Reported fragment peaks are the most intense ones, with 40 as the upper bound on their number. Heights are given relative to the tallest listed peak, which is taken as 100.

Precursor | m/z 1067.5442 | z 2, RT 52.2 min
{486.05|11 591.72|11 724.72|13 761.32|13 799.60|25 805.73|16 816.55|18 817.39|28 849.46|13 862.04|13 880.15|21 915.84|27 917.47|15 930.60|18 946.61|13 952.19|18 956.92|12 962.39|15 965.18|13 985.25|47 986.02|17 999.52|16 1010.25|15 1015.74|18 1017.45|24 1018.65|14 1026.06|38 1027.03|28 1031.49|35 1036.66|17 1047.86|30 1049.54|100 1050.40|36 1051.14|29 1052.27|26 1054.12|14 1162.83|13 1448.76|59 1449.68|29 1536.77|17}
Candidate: DSAVLLSPYHVQEQGTYVK - 0.45; DSAVILSPYHVQEQGTYVK - 0.45
Observed mass: 2133.074 Da
Assigned peaks (first sequence):
- 952.19: y8
- 1051.14: y9
- 1448.76: y12
- 724.72: y12^2+
- 486.05: b5
- 591.72: b11^2+
- 1449.68: y12 iso1

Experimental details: Proteins were cut into peptides with trypsin. Fragmented by CID. Low-resolution MS/MS; allow 0.5 m/z on fragment masses.